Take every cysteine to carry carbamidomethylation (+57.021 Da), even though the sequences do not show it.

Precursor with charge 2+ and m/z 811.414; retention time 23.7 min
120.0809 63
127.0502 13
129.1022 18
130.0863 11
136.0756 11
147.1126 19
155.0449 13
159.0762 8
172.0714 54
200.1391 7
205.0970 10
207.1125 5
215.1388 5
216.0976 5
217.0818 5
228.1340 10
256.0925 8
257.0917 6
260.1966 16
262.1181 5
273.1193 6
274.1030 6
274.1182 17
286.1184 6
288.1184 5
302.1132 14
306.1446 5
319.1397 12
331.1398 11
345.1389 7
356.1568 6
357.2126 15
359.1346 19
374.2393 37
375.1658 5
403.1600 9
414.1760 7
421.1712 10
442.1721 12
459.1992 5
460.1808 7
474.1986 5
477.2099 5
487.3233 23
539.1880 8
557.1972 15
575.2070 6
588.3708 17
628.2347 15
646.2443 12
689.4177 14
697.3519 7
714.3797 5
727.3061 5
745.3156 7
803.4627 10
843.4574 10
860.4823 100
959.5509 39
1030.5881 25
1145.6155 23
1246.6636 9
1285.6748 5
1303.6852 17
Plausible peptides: unknown
Precursor neutral mass: 1620.813 Da

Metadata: The protease here was trypsin. Peptides were fragmented with HCD and the spectra were recorded on Q Exactive.